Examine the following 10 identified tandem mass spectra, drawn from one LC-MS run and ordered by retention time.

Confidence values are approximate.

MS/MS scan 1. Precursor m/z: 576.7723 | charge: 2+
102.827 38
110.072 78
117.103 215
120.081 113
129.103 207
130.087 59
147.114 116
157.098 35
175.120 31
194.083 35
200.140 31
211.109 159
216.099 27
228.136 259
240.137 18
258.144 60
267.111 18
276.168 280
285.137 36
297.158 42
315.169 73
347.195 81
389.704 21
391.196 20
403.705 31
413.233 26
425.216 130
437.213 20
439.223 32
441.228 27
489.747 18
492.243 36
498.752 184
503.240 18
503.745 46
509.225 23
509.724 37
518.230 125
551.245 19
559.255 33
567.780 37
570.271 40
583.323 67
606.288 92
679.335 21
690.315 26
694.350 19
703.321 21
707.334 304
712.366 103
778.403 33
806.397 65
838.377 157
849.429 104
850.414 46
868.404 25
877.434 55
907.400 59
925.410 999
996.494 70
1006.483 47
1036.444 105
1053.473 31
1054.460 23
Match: VQSMTNTDTR
Reliability: confident, 99%
Assigned peaks: 175.12 -> y1, 200.14 -> a2, 211.11 -> b2-NH3, 216.10 -> QS internal, 228.14 -> b2, 276.17 -> y2, 297.16 -> b3-H2O, 315.17 -> b3, 391.20 -> y3, 492.24 -> y4, 518.23 -> y9-H2O(2+), 606.29 -> y5, 690.32 -> y6-NH3, 707.33 -> y6, 838.38 -> y7, 907.40 -> y8-H2O, 925.41 -> y8, 1036.44 -> y9-NH3, 1053.47 -> y9
Probable second peptide in the scan: GVFHEHVAEK (2+), giving 147.11 -> y1, 157.10 -> b2, 347.20 -> y3, 441.23 -> b4, 570.27 -> b5, 583.32 -> y5, 712.37 -> y6, 806.40 -> b7, 849.43 -> y7, 877.43 -> b8, 996.49 -> y8, 1006.48 -> b9

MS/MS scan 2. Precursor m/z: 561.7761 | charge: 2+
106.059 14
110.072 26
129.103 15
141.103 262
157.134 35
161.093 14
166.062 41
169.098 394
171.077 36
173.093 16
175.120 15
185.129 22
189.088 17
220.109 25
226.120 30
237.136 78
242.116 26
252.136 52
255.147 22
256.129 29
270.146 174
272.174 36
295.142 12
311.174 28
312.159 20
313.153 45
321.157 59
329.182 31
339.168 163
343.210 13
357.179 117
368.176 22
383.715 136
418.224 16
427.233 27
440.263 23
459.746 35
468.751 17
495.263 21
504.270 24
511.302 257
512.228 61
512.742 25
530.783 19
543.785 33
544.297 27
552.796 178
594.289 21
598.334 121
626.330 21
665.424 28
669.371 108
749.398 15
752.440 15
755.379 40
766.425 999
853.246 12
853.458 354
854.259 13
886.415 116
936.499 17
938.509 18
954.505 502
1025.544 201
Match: VHMEDAPPAR
Reliability: probable, 85%
Alternative assignments: something else [unlikely, 15%]
Assigned peaks: 110.07 -> imm H, 175.12 -> y1, 237.14 -> b2, 343.21 -> y3, 368.18 -> b3, 440.26 -> y4, 511.30 -> y5, 626.33 -> y6, 755.38 -> y7, 886.42 -> y8

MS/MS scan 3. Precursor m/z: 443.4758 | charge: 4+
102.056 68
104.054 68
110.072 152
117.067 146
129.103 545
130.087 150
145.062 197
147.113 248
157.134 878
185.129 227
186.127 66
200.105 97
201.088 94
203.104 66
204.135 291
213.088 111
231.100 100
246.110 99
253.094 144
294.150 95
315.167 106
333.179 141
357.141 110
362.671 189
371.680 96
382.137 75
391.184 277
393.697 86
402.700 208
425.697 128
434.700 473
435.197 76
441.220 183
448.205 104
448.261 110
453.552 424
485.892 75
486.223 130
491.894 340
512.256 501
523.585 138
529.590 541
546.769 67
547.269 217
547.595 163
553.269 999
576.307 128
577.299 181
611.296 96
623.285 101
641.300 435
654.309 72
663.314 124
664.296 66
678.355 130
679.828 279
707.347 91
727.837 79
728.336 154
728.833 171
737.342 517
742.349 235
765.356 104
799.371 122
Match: LAIDHEKEQMKDEGK
Reliability: confident, 99%
Assigned peaks: 102.06 -> imm E, 104.05 -> imm M, 110.07 -> imm H, 129.10 -> y1-H2O, 130.09 -> y1-NH3, 147.11 -> y1, 157.13 -> a2, 185.13 -> b2, 204.14 -> y2, 253.09 -> DH internal, 315.17 -> y3-H2O, 333.18 -> y3, 382.14 -> DHE internal, 448.21 -> y4, 453.55 -> y11(3+), 491.89 -> y12(3+), 529.59 -> y13(3+), 546.77 -> y9(2+), 553.27 -> y14(3+), 576.31 -> y5, 611.30 -> y10(2+), 679.83 -> y11(2+), 707.35 -> y6, 728.34 -> y12-H2O(2+), 728.83 -> y12-NH3(2+), 737.34 -> y12(2+)

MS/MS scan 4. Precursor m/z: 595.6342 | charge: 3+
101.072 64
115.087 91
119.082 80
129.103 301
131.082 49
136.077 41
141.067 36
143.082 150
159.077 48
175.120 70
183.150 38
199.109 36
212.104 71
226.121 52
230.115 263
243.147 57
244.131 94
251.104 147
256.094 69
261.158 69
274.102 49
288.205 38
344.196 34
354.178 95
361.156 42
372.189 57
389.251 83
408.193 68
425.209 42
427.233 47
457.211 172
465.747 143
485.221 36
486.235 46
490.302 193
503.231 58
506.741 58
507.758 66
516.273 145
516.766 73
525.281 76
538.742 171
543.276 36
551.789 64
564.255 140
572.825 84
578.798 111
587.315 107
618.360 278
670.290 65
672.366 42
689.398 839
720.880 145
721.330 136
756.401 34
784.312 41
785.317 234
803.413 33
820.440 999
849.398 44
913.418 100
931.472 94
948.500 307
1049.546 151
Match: GTDAPIQNEADNGLKNK
Reliability: probable, 90%
Assigned peaks: 101.07 -> imm Q, 129.10 -> y1-H2O, 131.08 -> y2(2+), 141.07 -> b2-H2O, 159.08 -> b2, 243.15 -> y2-H2O, 244.13 -> y2-NH3, 256.09 -> b3-H2O, 261.16 -> y2, 274.10 -> b3, 389.25 -> y3, 543.28 -> y10-NH3(2+), 551.79 -> y10(2+), 720.88 -> y13(2+), 756.40 -> y14(2+)
Probable second peptide in the scan: AATQMAQTTLR (2+), giving 143.08 -> b2, 175.12 -> y1, 288.21 -> y2, 372.19 -> b4, 490.30 -> y4, 503.23 -> b5, 618.36 -> y5, 689.40 -> y6, 820.44 -> y7, 948.50 -> y8, 1049.55 -> y9

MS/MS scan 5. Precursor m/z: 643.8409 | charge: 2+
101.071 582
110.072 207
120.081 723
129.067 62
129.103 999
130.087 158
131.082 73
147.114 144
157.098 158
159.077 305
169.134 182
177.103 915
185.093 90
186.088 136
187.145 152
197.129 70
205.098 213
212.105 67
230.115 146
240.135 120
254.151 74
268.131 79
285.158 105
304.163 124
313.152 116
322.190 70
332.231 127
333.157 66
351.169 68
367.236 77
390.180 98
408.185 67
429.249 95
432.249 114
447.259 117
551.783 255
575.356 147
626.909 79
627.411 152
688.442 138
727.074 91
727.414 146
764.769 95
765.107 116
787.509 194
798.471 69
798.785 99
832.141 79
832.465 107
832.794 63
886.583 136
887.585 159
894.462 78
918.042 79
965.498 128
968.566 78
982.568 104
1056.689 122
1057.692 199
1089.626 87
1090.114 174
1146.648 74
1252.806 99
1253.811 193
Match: ALHADLSFPTSK
Reliability: probable, 90%
Assigned peaks: 110.07 -> imm H, 120.08 -> imm F, 129.10 -> y1-H2O, 130.09 -> y1-NH3, 147.11 -> y1, 322.19 -> b3, 432.25 -> y4, 551.78 -> y10(2+), 894.46 -> y8, 965.50 -> y9
Probable second peptide in the scan: GFQGVTGATTINETHDAEKPVGLVVIKDGKK (5+), giving 205.10 -> b2, 332.23 -> y3, 333.16 -> b3, 390.18 -> b4, 447.26 -> y4, 575.36 -> y5, 688.44 -> y6, 787.51 -> y7, 886.58 -> y8, 1056.69 -> y10, 1252.81 -> y12

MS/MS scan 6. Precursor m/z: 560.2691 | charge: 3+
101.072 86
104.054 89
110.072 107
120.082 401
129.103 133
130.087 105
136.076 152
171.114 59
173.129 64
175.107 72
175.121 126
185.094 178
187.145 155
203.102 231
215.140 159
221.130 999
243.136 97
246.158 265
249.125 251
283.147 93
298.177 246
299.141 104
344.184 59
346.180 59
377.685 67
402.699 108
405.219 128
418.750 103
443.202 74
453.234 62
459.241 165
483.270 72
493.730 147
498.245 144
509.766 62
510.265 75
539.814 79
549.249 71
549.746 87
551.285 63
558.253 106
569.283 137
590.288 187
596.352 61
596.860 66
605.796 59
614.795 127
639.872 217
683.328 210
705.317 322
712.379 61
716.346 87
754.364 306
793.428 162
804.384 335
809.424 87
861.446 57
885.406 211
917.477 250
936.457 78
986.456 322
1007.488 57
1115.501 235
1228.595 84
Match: TFTTLETMANAHDAR
Reliability: confident, 99%
Assigned peaks: 104.05 -> imm M, 110.07 -> imm H, 120.08 -> imm F, 175.12 -> y1, 187.15 -> TL-CO internal, 215.14 -> TL internal, 221.13 -> a2, 243.14 -> LE internal, 246.16 -> y2, 249.13 -> b2, 344.18 -> TLE internal, 377.69 -> y7(2+), 443.20 -> y8(2+), 493.73 -> y9(2+), 498.25 -> y4, 549.25 -> y10-H2O(2+), 549.75 -> y10-NH3(2+), 558.25 -> y10(2+), 569.28 -> y5, 605.80 -> y11-H2O(2+), 614.80 -> y11(2+), 683.33 -> y6, 754.36 -> y7, 885.41 -> y8, 986.46 -> y9, 1115.50 -> y10, 1228.60 -> y11
Probable second peptide in the scan: TTLVDHMFR (2+), giving 203.10 -> b2, 453.23 -> y3, 590.29 -> y4, 705.32 -> y5, 804.38 -> y6, 917.48 -> y7

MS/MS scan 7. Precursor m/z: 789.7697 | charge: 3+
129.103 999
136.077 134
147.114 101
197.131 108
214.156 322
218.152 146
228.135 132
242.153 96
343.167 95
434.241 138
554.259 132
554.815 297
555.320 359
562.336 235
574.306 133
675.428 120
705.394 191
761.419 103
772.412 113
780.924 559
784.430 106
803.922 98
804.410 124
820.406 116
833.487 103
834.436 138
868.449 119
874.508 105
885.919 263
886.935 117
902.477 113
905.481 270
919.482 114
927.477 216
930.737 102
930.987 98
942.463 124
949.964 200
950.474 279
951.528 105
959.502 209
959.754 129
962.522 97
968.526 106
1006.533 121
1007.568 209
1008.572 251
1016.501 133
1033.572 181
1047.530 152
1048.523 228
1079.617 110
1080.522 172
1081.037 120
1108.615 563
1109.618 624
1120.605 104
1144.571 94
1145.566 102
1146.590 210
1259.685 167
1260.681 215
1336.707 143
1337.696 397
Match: RGDYLGGTVQVIPHITDEIKR
Reliability: probable, 90%
Assigned peaks: 136.08 -> imm Y, 554.82 -> y9(2+), 555.32 -> y9(2+) 13C, 761.42 -> y6, 820.41 -> b8, 874.51 -> y7, 919.48 -> b9, 1047.53 -> b10, 1108.62 -> y9, 1109.62 -> y9 13C, 1146.59 -> b11, 1259.69 -> b12, 1260.68 -> b12 13C

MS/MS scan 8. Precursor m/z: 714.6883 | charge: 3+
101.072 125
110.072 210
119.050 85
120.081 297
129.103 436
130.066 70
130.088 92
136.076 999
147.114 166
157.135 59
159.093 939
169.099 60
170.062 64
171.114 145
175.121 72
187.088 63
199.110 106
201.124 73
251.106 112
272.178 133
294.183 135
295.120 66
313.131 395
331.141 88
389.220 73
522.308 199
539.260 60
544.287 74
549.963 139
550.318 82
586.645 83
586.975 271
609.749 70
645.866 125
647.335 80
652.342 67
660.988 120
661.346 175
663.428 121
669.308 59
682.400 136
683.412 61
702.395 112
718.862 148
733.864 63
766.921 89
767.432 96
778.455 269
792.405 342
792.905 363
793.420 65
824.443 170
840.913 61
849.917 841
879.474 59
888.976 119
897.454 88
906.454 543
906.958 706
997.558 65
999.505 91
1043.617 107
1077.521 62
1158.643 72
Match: GSWLDFDYDHKDILYVR
Reliability: confident, 99%
Assigned peaks: 110.07 -> imm H, 120.08 -> imm F, 136.08 -> imm Y, 159.09 -> imm W, 175.12 -> y1, 313.13 -> b3-H2O, 331.14 -> b3, 522.31 -> y8(2+), 609.75 -> b10-H2O(2+), 652.34 -> y10-H2O(2+), 661.35 -> y10(2+), 663.43 -> y5, 718.86 -> y11(2+), 778.46 -> y6, 792.41 -> y12(2+), 792.91 -> y12(2+) 13C, 840.91 -> y13-H2O(2+), 849.92 -> y13(2+), 897.45 -> y14-H2O(2+), 906.45 -> y14(2+), 906.96 -> y14(2+) 13C, 999.51 -> y15(2+), 1043.62 -> y8, 1158.64 -> y9

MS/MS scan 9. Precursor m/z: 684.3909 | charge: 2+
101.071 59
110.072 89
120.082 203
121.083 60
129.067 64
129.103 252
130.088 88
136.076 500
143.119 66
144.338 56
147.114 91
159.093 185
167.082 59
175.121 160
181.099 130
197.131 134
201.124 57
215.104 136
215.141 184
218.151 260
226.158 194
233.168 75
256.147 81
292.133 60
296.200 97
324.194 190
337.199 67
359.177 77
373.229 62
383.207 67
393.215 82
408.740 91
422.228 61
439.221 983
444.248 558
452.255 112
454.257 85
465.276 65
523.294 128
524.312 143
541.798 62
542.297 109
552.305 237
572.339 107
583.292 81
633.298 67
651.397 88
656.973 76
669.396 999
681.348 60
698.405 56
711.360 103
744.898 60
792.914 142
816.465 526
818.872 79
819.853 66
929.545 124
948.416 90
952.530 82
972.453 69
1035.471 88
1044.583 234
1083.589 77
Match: (pyro)-QLVDLFPKPEAK
Reliability: probable, 90%
Assigned peaks: 101.07 -> imm Q, 120.08 -> imm F, 129.10 -> y1-H2O, 130.09 -> y1-NH3, 147.11 -> y1, 197.13 -> a2, 201.12 -> y2-NH3, 215.10 -> VD internal, 218.15 -> y2, 226.16 -> PK internal, 296.20 -> a3, 324.19 -> b3, 408.74 -> y7(2+), 439.22 -> b4, 444.25 -> y4, 452.26 -> PKPE internal, 454.26 -> b8-NH3(2+), 465.28 -> y8(2+), 523.29 -> PKPEA internal, 524.31 -> a5, 552.31 -> b5, 572.34 -> y5, 669.40 -> y6, 816.47 -> y7, 929.55 -> y8, 1044.58 -> y9

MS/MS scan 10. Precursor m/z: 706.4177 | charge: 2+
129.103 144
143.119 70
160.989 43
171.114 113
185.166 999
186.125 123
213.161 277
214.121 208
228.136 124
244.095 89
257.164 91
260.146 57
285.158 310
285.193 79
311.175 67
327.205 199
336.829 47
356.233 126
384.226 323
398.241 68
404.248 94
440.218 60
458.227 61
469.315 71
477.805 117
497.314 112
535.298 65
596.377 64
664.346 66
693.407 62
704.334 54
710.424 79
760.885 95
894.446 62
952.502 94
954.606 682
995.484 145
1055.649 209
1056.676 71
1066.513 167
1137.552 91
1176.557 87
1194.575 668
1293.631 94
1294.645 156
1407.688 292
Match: ADGLTPELLTILR
Reliability: probable, 90%
Assigned peaks: 244.10 -> b3, 440.22 -> b5-H2O, 458.23 -> b5, 477.81 -> y8(2+), 954.61 -> y8, 1055.65 -> y9
Probable second peptide in the scan: IVGGVAVINVGAATETEMKEK (3+), giving 213.16 -> b2, 327.21 -> b4, 497.31 -> b6, 535.30 -> y4, 596.38 -> b7, 1066.51 -> y9, 1137.55 -> y10, 1194.58 -> y11, 1407.69 -> y13

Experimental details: Conditions of this sample: material: cells; genotype: wild type; treatment: electron donor: ethanol; dose: 20 mM; medium: sulfate basal medium with cobalt and vitamin B12; time: mid-exponential phase. The proteins were cleaved with trypsin. Instrument used: Orbitrap Exploris 480. Fragmentation used: HCD.